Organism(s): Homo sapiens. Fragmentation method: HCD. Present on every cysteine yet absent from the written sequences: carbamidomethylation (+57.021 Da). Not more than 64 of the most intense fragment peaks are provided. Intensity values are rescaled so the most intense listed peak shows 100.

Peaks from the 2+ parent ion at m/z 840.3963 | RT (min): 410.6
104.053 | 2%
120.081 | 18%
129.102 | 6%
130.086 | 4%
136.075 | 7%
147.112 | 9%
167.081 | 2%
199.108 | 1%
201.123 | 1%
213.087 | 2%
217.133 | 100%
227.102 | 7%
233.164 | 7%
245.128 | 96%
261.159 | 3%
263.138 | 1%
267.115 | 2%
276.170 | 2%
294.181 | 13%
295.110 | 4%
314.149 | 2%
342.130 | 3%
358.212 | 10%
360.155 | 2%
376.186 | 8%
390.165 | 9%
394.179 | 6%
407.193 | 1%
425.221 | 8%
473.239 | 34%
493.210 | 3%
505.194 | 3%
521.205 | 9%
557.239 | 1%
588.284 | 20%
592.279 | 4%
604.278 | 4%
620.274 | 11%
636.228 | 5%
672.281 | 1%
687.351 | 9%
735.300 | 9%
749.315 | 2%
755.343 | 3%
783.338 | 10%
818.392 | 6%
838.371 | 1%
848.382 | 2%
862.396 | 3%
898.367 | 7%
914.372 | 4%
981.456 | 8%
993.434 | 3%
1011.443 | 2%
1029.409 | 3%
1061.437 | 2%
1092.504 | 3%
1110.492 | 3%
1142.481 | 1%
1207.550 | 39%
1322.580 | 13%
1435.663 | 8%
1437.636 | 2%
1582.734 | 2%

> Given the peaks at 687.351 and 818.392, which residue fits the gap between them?
The residue matching the gap of 131.041 is methionine (M), residue mass 131.040.

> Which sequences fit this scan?
PFIDPEYMVYMFK
Confidence: confident

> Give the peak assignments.
147.11 y1+, 294.18 y2+, 425.22 y3+, 588.28 y4+, 687.35 y5+, 818.39 y6+, 981.46 y7+, 1110.49 y8+, 1207.55 y9+, 604.28 y9++, 1322.58 y10+, 1435.66 y11+, 1582.73 y12+, 245.13 b2+, 358.21 b3+, 473.24 b4+, 862.40 b7+, 993.43 b8+, 1092.50 b9+, 129.10 y1-H2O+, 130.09 y1-NH3+, 276.17 y2-H2O+, 217.13 a2+, 199.11 PE-CO internal, 213.09 DP internal, 227.10 PE internal, 233.16 FI-CO internal, 261.16 FI internal, 263.14 VY internal, 267.12 YM-CO internal, 295.11 YM internal, 342.13 DPE internal, 376.19 FID internal, 390.17 PEY internal, 394.18 YMV internal, 505.19 DPEY internal, 521.21 PEYM internal, 557.24 YMVY internal, 620.27 PEYMV internal, 783.34 PEYMVY internal, 104.05 imm M, 120.08 imm F, 136.08 imm Y

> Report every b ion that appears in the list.
b2, b3, b4, b7, b8 and b9.